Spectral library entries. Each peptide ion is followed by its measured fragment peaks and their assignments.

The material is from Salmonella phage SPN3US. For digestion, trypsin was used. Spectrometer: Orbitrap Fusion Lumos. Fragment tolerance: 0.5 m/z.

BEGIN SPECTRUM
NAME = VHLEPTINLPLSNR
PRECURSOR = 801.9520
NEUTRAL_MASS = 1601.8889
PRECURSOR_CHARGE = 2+
       m/e     height        ion
--------------------------------
    110.23       13.1     imm(H)
    120.13       10.4
    129.15        6.6
    136.20        4.8
    166.17       23.7
    171.17        4.8
    175.12       10.8        y1+
    183.21        4.3
    199.22        4.5
    209.14       15.8        a2+
    220.15       23.9    b2-NH3+
    223.21        4.7
    237.17      100.0        b2+
    244.14        4.5
    251.17       12.6
    315.30        4.2
    332.29        6.2    b3-H2O+
    350.23       63.6        b3+
    351.16        4.6    b3+ M+1
    362.13        9.5
    380.20       12.2
    408.27       17.1
    451.29        8.3        a4+
    479.25       36.8        b4+
    562.88        6.2      y10++
    569.37        5.5    y5-NH3+
    575.31        4.8
    586.32       15.8        y5+
    699.45        6.5        y6+
    712.68        4.6
    749.26        4.8
    752.40       11.1      y13++
    784.49        4.8
    792.95        9.3 parent-H2O++
    813.45       10.4        y7+
    939.48        5.0
   1124.61       97.9       y10+
   1125.66       10.0   y10+ M+1
   1253.65       23.9       y11+
   1366.68       22.3       y12+
END SPECTRUM
Match confidence: 99%

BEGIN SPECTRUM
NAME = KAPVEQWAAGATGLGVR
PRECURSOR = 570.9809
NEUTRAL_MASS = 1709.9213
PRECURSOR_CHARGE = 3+
       m/e     height        ion
--------------------------------
    120.18       67.6
    129.20       27.3
    130.16       26.6
    159.13       45.8     imm(W)
    165.17       41.1
    175.25       16.6        y1+
    200.21       13.3        b2+
    259.16       22.9
    276.16       96.6
    331.26       14.7        y3+
    356.66       10.3   y8-H2O++
    375.29       18.6
    377.26       20.2
    444.26       11.2        y4+
    454.24       10.7
    488.82       10.5
    501.36       33.1        y5+
    502.34       12.2    y5+ M+1
    525.34        9.6        b5+
    553.38       10.4
    602.29       29.7        y6+
    603.32       15.0    y6+ M+1
    620.28       43.2
    653.33       22.7        b6+
    654.30       11.2    b6+ M+1
    673.41       12.9        y7+
    730.41       43.2        y8+
    731.41       22.0    y8+ M+1
    767.34       89.0
    782.40        9.4
    783.36        9.6
    801.41       41.0        y9+
    802.39       26.3    y9+ M+1
    839.36       13.4        b7+
    840.40        9.4
    866.38      100.0
    867.27       10.4
    872.39       12.5       y10+
    910.39       10.5        b8+
    977.36       10.0
END SPECTRUM
Match confidence: 99%